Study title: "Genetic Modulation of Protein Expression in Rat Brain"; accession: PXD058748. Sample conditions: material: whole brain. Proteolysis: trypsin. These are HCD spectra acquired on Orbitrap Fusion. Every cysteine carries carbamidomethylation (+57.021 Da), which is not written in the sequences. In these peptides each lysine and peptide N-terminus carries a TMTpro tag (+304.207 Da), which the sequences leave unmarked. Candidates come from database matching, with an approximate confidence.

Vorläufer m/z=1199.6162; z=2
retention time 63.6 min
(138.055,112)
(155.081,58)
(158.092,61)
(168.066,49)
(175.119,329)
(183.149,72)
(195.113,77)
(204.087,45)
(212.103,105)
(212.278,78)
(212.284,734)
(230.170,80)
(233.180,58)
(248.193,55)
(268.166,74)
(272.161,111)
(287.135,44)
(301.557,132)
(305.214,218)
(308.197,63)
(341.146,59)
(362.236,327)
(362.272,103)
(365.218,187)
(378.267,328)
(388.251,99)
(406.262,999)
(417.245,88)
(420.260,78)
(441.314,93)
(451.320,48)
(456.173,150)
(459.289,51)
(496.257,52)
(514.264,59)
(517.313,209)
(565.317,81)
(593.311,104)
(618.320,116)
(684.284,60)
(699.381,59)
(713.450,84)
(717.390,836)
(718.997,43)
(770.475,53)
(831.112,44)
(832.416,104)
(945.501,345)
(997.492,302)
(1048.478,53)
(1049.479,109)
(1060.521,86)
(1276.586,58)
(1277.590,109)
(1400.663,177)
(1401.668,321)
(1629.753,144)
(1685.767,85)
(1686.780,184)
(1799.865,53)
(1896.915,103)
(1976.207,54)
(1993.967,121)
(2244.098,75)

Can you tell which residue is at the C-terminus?
The residue is arginine (R).

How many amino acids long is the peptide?
19 residues.

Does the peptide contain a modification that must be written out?
No, nothing to report.

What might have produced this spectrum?
1. TPPLGPMPNEDIDVSNLER (very high, 99%)

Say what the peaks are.
- 155.081: int. GP
- 158.092: y1-NH3
- 175.119: y1
- 195.113: int. PP
- 212.103: int. PN
- 268.166: int. PLG
- 287.135: y2-NH3
- 305.214: tag ion
- 308.197: int. PPL
- 341.146: int. PNE
- 365.218: int. PPLG
- 378.267: a1
- 406.262: b1
- 417.245: y3
- 456.173: int. PNED
- 496.257: int. PLGPM
- 514.264: y4-NH3
- 593.311: int. PPLGPM
- 618.320: y5
- 684.284: int. PNEDID
- 699.381: y6-H2O
- 713.450: b4
- 717.390: y6
- 770.475: b5
- 832.416: y7
- 945.501: y8
- 1060.521: y9
- 1400.663: y12
- 1685.767: y15

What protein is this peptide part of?
Large ribosomal subunit protein mL38 (Mrpl38, Q5PQN9), residues 29 to 47.

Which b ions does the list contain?
b1, b4 and b5.

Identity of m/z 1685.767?
At m/z 1685.767 the ion is y15, which denotes the last 15 residues (GPMPNEDIDVSNLER), charge 1+.

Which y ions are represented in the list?
y1, y3, y5, y6, y7, y8, y9, y12 and y15.